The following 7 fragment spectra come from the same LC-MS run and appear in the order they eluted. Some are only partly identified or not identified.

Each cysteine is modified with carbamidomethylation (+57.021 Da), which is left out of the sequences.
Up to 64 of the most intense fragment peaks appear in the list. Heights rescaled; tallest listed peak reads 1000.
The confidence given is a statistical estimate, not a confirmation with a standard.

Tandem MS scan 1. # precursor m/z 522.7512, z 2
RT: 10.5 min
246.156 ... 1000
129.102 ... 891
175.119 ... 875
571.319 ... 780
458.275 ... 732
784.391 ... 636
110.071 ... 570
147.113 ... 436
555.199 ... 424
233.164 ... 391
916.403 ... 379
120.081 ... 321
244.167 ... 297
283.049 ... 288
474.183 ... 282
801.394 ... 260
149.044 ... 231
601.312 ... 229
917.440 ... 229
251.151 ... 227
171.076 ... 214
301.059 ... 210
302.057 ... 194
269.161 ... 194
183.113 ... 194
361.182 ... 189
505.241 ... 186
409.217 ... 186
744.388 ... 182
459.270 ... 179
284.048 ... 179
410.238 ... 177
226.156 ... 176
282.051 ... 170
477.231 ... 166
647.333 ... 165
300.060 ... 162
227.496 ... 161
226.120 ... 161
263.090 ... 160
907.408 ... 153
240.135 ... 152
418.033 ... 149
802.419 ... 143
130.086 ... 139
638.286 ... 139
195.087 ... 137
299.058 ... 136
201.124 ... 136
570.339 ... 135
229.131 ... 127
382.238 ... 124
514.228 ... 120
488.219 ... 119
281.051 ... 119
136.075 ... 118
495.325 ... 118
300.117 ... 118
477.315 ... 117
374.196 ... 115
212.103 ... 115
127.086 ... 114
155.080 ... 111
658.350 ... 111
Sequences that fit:
  KDDDPLN(deam)AR: firm, 99%
Modified residues: deamidation on N7
Mass error: -0.5 ppm
Bond coverage: 5 of 8
Species: Bos taurus
Peak annotations:
246.156 ... 1000 [y2+]
129.102 ... 891 [?]
175.119 ... 875 [y1+]
571.319 ... 780 [y5+]
458.275 ... 732 [?]
784.391 ... 636 [?]
110.071 ... 570 [?]
147.113 ... 436 [?]
555.199 ... 424 [?]
233.164 ... 391 [?]
916.403 ... 379 [y8+]
120.081 ... 321 [?]
244.167 ... 297 [?]
283.049 ... 288 [?]
474.183 ... 282 [b4+]
801.394 ... 260 [?]
149.044 ... 231 [?]
601.312 ... 229 [?]
917.440 ... 229 [?]
251.151 ... 227 [?]
171.076 ... 214 [?]
301.059 ... 210 [?]
302.057 ... 194 [?]
269.161 ... 194 [?]
183.113 ... 194 [?]
361.182 ... 189 [y3+]
505.241 ... 186 [?]
409.217 ... 186 [?]
744.388 ... 182 [?]
459.270 ... 179 [?]
284.048 ... 179 [?]
410.238 ... 177 [?]
226.156 ... 176 [?]
282.051 ... 170 [?]
477.231 ... 166 [?]
647.333 ... 165 [?]
300.060 ... 162 [?]
227.496 ... 161 [?]
226.120 ... 161 [b2-H2O+]
263.090 ... 160 [?]
907.408 ... 153 [?]
240.135 ... 152 [?]
418.033 ... 149 [?]
802.419 ... 143 [?]
130.086 ... 139 [?]
638.286 ... 139 [?]
195.087 ... 137 [?]
299.058 ... 136 [?]
201.124 ... 136 [?]
570.339 ... 135 [?]
229.131 ... 127 [y2-NH3+]
382.238 ... 124 [?]
514.228 ... 120 [?]
488.219 ... 119 [?]
281.051 ... 119 [?]
136.075 ... 118 [?]
495.325 ... 118 [?]
300.117 ... 118 [?]
477.315 ... 117 [?]
374.196 ... 115 [?]
212.103 ... 115 [?]
127.086 ... 114 [?]
155.080 ... 111 [?]
658.350 ... 111 [?]

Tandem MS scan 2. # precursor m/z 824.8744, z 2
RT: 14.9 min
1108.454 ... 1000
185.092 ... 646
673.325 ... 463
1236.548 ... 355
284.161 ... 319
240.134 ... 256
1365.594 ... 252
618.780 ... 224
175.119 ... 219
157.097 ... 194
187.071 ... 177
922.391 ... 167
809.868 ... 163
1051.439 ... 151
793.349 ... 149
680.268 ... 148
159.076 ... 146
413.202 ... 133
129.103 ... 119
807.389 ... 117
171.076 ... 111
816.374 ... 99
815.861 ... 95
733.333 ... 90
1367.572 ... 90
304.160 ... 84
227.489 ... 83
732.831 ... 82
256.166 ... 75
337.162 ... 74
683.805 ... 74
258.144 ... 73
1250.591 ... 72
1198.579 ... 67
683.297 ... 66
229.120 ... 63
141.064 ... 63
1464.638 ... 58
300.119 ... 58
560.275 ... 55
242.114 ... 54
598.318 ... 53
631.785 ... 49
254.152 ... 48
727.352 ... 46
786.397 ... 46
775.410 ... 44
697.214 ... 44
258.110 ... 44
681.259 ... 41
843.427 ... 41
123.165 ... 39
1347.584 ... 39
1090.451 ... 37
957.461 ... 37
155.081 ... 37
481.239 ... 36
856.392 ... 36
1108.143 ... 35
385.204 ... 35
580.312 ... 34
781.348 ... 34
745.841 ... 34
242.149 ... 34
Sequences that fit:
  (+26)-SAVEKGEELSCEER: fair, 80%
Peak annotations:
1108.454 ... 1000 [y9+]
185.092 ... 646 [b2+]
673.325 ... 463 [?]
1236.548 ... 355 [y10+]
284.161 ... 319 [b3+]
240.134 ... 256 [int. EK-H2O]
1365.594 ... 252 [y11+]
618.780 ... 224 [y10++]
175.119 ... 219 [y1+]
157.097 ... 194 [a2+]
187.071 ... 177 [int. GE]
922.391 ... 167 [y7+]
809.868 ... 163 [?]
1051.439 ... 151 [y8+]
793.349 ... 149 [y6+]
680.268 ... 148 [y5+]
159.076 ... 146 [int. GE-CO]
413.202 ... 133 [b4+]
129.103 ... 119 [?]
807.389 ... 117 [?]
171.076 ... 111 [?]
816.374 ... 99 [precursor-NH3++]
815.861 ... 95 [precursor-H2O++]
733.333 ... 90 [y12++ M+1]
1367.572 ... 90 [?]
304.160 ... 84 [y2+]
227.489 ... 83 [?]
732.831 ... 82 [y12++]
256.166 ... 75 [a3+]
337.162 ... 74 [?]
683.805 ... 74 [y11++ M+1]
258.144 ... 73 [int. EK]
1250.591 ... 72 [?]
1198.579 ... 67 [?]
683.297 ... 66 [y11++]
229.120 ... 63 [?]
141.064 ... 63 [?]
1464.638 ... 58 [?]
300.119 ... 58 [?]
560.275 ... 55 [?]
242.114 ... 54 [?]
598.318 ... 53 [b6+]
631.785 ... 49 [?]
254.152 ... 48 [?]
727.352 ... 46 [b7+]
786.397 ... 46 [?]
775.410 ... 44 [?]
697.214 ... 44 [?]
258.110 ... 44 [?]
681.259 ... 41 [?]
843.427 ... 41 [?]
123.165 ... 39 [?]
1347.584 ... 39 [y11-H2O+]
1090.451 ... 37 [y9-H2O+]
957.461 ... 37 [?]
155.081 ... 37 [?]
481.239 ... 36 [?]
856.392 ... 36 [b8+]
1108.143 ... 35 [?]
385.204 ... 35 [a4+]
580.312 ... 34 [b6-H2O+]
781.348 ... 34 [?]
745.841 ... 34 [?]
242.149 ... 34 [?]

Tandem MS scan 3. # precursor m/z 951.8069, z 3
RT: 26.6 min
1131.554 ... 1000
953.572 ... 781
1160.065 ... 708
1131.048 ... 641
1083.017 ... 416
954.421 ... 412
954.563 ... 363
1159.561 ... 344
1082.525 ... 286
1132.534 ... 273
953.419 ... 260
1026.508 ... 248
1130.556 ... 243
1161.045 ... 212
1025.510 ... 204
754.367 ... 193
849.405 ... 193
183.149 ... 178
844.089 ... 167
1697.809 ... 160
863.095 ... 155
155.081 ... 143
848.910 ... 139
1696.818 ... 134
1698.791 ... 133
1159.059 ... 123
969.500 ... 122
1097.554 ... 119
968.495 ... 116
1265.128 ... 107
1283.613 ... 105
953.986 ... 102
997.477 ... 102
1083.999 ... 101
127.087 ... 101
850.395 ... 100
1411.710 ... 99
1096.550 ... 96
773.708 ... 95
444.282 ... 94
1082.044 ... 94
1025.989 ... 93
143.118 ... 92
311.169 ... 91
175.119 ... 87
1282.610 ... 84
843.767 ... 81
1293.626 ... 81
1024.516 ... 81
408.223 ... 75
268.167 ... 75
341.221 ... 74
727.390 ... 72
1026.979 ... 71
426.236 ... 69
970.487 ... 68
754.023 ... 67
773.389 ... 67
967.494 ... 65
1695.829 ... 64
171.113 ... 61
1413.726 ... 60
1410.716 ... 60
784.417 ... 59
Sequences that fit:
  GLTGPIGPP(ox)GPAGAP(ox)GDKGEAGPSGPAGPTGAR: speculative, 30%
Peak annotations:
1131.554 ... 1000 [?]
953.572 ... 781 [?]
1160.065 ... 708 [?]
1131.048 ... 641 [?]
1083.017 ... 416 [?]
954.421 ... 412 [?]
954.563 ... 363 [?]
1159.561 ... 344 [?]
1082.525 ... 286 [?]
1132.534 ... 273 [?]
953.419 ... 260 [?]
1026.508 ... 248 [?]
1130.556 ... 243 [?]
1161.045 ... 212 [?]
1025.510 ... 204 [?]
754.367 ... 193 [y17-NH3++]
849.405 ... 193 [?]
183.149 ... 178 [?]
844.089 ... 167 [?]
1697.809 ... 160 [?]
863.095 ... 155 [?]
155.081 ... 143 [?]
848.910 ... 139 [?]
1696.818 ... 134 [?]
1698.791 ... 133 [?]
1159.059 ... 123 [?]
969.500 ... 122 [?]
1097.554 ... 119 [?]
968.495 ... 116 [?]
1265.128 ... 107 [?]
1283.613 ... 105 [?]
953.986 ... 102 [?]
997.477 ... 102 [?]
1083.999 ... 101 [?]
127.087 ... 101 [?]
850.395 ... 100 [?]
1411.710 ... 99 [?]
1096.550 ... 96 [?]
773.708 ... 95 [?]
444.282 ... 94 [?]
1082.044 ... 94 [?]
1025.989 ... 93 [?]
143.118 ... 92 [a2+]
311.169 ... 91 [b4-H2O+]
175.119 ... 87 [y1+]
1282.610 ... 84 [?]
843.767 ... 81 [?]
1293.626 ... 81 [?]
1024.516 ... 81 [y12+]
408.223 ... 75 [b5-H2O+]
268.167 ... 75 [?]
341.221 ... 74 [?]
727.390 ... 72 [?]
1026.979 ... 71 [?]
426.236 ... 69 [b5+]
970.487 ... 68 [?]
754.023 ... 67 [?]
773.389 ... 67 [?]
967.494 ... 65 [y11+]
1695.829 ... 64 [?]
171.113 ... 61 [b2+]
1413.726 ... 60 [?]
1410.716 ... 60 [?]
784.417 ... 59 [?]

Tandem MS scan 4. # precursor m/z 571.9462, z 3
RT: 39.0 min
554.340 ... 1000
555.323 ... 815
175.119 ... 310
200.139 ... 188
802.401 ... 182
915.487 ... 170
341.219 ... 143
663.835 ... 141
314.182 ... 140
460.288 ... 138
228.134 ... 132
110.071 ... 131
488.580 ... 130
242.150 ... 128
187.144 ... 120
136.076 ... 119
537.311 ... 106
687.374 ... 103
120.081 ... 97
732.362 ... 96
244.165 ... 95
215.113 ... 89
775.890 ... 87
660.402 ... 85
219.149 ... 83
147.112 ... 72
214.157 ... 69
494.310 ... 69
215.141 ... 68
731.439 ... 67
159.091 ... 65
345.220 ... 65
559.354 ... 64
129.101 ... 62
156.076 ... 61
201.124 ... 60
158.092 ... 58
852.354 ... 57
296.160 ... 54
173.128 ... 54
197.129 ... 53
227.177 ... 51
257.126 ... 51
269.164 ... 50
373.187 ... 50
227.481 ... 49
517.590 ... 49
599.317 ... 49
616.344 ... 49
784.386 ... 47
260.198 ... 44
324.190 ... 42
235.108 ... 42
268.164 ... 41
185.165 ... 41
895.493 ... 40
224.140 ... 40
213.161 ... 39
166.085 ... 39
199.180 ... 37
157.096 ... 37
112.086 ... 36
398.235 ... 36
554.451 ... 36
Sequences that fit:
  YSHEEIAMATVTALR with a sodium ion in place of a proton (+21.982 Da); the site is not settled: good, 90%
Species: Bos taurus
Peak annotations:
554.340 ... 1000 [?]
555.323 ... 815 [?]
175.119 ... 310 [y1+]
200.139 ... 188 [?]
802.401 ... 182 [?]
915.487 ... 170 [?]
341.219 ... 143 [?]
663.835 ... 141 [y12++]
314.182 ... 140 [?]
460.288 ... 138 [y4+]
228.134 ... 132 [?]
110.071 ... 131 [imm H]
488.580 ... 130 [y13+++]
242.150 ... 128 [?]
187.144 ... 120 [?]
136.076 ... 119 [imm Y]
537.311 ... 106 [?]
687.374 ... 103 [?]
120.081 ... 97 [?]
732.362 ... 96 [y13++]
244.165 ... 95 [?]
215.113 ... 89 [?]
775.890 ... 87 [y14++]
660.402 ... 85 [y6+]
219.149 ... 83 [?]
147.112 ... 72 [?]
214.157 ... 69 [?]
494.310 ... 69 [?]
215.141 ... 68 [?]
731.439 ... 67 [y7+]
159.091 ... 65 [?]
345.220 ... 65 [?]
559.354 ... 64 [y5+]
129.101 ... 62 [?]
156.076 ... 61 [?]
201.124 ... 60 [?]
158.092 ... 58 [y1-NH3+]
852.354 ... 57 [b7+]
296.160 ... 54 [?]
173.128 ... 54 [?]
197.129 ... 53 [?]
227.177 ... 51 [?]
257.126 ... 51 [?]
269.164 ... 50 [?]
373.187 ... 50 [?]
227.481 ... 49 [?]
517.590 ... 49 [y14+++]
599.317 ... 49 [y11++]
616.344 ... 49 [?]
784.386 ... 47 [?]
260.198 ... 44 [?]
324.190 ... 42 [?]
235.108 ... 42 [?]
268.164 ... 41 [?]
185.165 ... 41 [?]
895.493 ... 40 [?]
224.140 ... 40 [?]
213.161 ... 39 [?]
166.085 ... 39 [?]
199.180 ... 37 [?]
157.096 ... 37 [?]
112.086 ... 36 [imm R-NH3]
398.235 ... 36 [?]
554.451 ... 36 [?]

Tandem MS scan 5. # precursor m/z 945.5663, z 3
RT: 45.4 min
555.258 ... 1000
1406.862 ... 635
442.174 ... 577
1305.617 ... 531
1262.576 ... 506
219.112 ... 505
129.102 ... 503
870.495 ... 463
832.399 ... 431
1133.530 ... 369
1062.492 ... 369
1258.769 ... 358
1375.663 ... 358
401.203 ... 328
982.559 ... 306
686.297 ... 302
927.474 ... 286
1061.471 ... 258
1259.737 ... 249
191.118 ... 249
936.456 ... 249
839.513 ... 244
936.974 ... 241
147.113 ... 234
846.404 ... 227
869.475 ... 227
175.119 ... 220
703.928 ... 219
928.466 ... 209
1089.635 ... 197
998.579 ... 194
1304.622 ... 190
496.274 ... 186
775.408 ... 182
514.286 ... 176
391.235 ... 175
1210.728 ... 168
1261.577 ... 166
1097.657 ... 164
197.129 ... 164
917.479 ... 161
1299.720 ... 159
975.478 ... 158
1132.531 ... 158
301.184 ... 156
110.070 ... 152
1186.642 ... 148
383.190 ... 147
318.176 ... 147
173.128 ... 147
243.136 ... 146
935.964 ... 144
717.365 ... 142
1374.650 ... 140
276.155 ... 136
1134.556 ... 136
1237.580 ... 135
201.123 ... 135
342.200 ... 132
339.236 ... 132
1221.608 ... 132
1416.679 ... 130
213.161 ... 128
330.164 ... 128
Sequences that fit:
  AFVPLKGGSDTLIKPVLVKPEGVLVEK as its M+1 isotope: good, 90%
Modified residues: none
Bond coverage: 12 of 26
Species: Bos taurus
Peak annotations:
555.258 ... 1000 [?]
1406.862 ... 635 [y13+]
442.174 ... 577 [?]
1305.617 ... 531 [?]
1262.576 ... 506 [?]
219.112 ... 505 [b2+]
129.102 ... 503 [y1-H2O+]
870.495 ... 463 [y8+]
832.399 ... 431 [?]
1133.530 ... 369 [?]
1062.492 ... 369 [?]
1258.769 ... 358 [y24++]
1375.663 ... 358 [?]
401.203 ... 328 [?]
982.559 ... 306 [?]
686.297 ... 302 [?]
927.474 ... 286 [?]
1061.471 ... 258 [?]
1259.737 ... 249 [?]
191.118 ... 249 [a2+]
936.456 ... 249 [?]
839.513 ... 244 [?]
936.974 ... 241 [?]
147.113 ... 234 [y1+]
846.404 ... 227 [?]
869.475 ... 227 [?]
175.119 ... 220 [?]
703.928 ... 219 [y13++]
928.466 ... 209 [?]
1089.635 ... 197 [y21++]
998.579 ... 194 [y9+]
1304.622 ... 190 [?]
496.274 ... 186 [int. PEGVL]
775.408 ... 182 [?]
514.286 ... 176 [?]
391.235 ... 175 [?]
1210.728 ... 168 [y11+]
1261.577 ... 166 [?]
1097.657 ... 164 [y10+]
197.129 ... 164 [?]
917.479 ... 161 [?]
1299.720 ... 159 [b13+]
975.478 ... 158 [?]
1132.531 ... 158 [?]
301.184 ... 156 [?]
110.070 ... 152 [?]
1186.642 ... 148 [b12+]
383.190 ... 147 [int. PEGV]
318.176 ... 147 [b3+]
173.128 ... 147 [?]
243.136 ... 146 [?]
935.964 ... 144 [?]
717.365 ... 142 [?]
1374.650 ... 140 [?]
276.155 ... 136 [y2+]
1134.556 ... 136 [?]
1237.580 ... 135 [?]
201.123 ... 135 [?]
342.200 ... 132 [int. LVE]
339.236 ... 132 [int. PLK]
1221.608 ... 132 [?]
1416.679 ... 130 [?]
213.161 ... 128 [?]
330.164 ... 128 [int. DTL]

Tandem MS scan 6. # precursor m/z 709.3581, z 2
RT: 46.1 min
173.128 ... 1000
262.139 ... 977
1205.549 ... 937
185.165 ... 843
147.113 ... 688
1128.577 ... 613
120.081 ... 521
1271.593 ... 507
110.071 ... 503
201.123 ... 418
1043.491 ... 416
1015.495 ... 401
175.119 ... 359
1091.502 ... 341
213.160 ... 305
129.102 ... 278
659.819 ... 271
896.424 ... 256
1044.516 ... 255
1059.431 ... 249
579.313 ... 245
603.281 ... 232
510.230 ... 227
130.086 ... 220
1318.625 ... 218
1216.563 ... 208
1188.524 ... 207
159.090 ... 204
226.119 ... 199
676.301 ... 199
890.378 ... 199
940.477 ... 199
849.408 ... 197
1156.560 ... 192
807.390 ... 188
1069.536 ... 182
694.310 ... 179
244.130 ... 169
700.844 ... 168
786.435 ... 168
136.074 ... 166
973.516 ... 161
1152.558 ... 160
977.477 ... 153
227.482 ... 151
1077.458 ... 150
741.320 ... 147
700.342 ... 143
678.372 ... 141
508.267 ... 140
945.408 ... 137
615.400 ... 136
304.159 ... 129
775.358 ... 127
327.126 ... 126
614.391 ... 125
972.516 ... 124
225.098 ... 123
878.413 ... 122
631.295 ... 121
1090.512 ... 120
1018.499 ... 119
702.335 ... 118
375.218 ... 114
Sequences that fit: unknown

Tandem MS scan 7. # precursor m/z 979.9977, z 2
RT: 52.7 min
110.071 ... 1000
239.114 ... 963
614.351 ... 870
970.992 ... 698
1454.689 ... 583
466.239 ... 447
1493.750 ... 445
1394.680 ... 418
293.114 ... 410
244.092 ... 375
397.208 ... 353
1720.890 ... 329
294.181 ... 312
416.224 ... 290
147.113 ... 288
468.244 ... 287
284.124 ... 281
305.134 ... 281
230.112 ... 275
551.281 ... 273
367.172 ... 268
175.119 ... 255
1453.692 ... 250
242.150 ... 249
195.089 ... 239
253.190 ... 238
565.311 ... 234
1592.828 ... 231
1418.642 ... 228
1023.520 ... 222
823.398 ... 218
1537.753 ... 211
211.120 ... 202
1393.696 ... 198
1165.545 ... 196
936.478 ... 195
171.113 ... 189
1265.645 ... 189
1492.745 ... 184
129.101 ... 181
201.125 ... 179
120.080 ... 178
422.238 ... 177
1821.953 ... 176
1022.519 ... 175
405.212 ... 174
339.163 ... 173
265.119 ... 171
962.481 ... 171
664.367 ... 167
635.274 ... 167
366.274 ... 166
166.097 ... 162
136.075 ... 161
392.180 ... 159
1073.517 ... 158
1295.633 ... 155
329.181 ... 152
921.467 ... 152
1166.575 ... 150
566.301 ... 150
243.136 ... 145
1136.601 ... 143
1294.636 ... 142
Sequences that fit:
  HTQVVEELTEQLEQFK as its M+1 isotope: firm, 99%
Modified residues: none
Bond coverage: 13 of 15
Species: Bos taurus
Peak annotations:
110.071 ... 1000 [imm H]
239.114 ... 963 [b2+]
614.351 ... 870 [?]
970.992 ... 698 [precursor-NH3++]
1454.689 ... 583 [?]
466.239 ... 447 [b4+]
1493.750 ... 445 [y12+ M+1]
1394.680 ... 418 [?]
293.114 ... 410 [?]
244.092 ... 375 [?]
397.208 ... 353 [?]
1720.890 ... 329 [?]
294.181 ... 312 [y2+]
416.224 ... 290 [?]
147.113 ... 288 [y1+]
468.244 ... 287 [?]
284.124 ... 281 [?]
305.134 ... 281 [?]
230.112 ... 275 [?]
551.281 ... 273 [y4+]
367.172 ... 268 [b3+]
175.119 ... 255 [?]
1453.692 ... 250 [?]
242.150 ... 249 [?]
195.089 ... 239 [?]
253.190 ... 238 [?]
565.311 ... 234 [b5+]
1592.828 ... 231 [?]
1418.642 ... 228 [?]
1023.520 ... 222 [y8+ M+1]
823.398 ... 218 [b7+]
1537.753 ... 211 [?]
211.120 ... 202 [a2+]
1393.696 ... 198 [y11+]
1165.545 ... 196 [?]
936.478 ... 195 [b8+]
171.113 ... 189 [?]
1265.645 ... 189 [?]
1492.745 ... 184 [y12+]
129.101 ... 181 [y1-H2O+]
201.125 ... 179 [?]
120.080 ... 178 [imm F]
422.238 ... 177 [y3+]
1821.953 ... 176 [?]
1022.519 ... 175 [y8+]
405.212 ... 174 [y3-NH3+]
339.163 ... 173 [?]
265.119 ... 171 [?]
962.481 ... 171 [?]
664.367 ... 167 [y5+]
635.274 ... 167 [?]
366.274 ... 166 [?]
166.097 ... 162 [?]
136.075 ... 161 [?]
392.180 ... 159 [?]
1073.517 ... 158 [?]
1295.633 ... 155 [b11+ M+1]
329.181 ... 152 [int. TQV]
921.467 ... 152 [y7+]
1166.575 ... 150 [b10+]
566.301 ... 150 [?]
243.136 ... 145 [?]
1136.601 ... 143 [?]
1294.636 ... 142 [b11+]

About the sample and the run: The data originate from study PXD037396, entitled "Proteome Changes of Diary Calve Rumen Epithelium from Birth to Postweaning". Source organism: Bos taurus. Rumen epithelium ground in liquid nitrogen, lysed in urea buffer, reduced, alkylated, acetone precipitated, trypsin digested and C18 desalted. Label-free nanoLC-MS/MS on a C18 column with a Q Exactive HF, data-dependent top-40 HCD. The sample: strain: Holstein; material: rumen epithelium. Enzyme: trypsin. How were the spectra acquired? On Q Exactive HF, using HCD.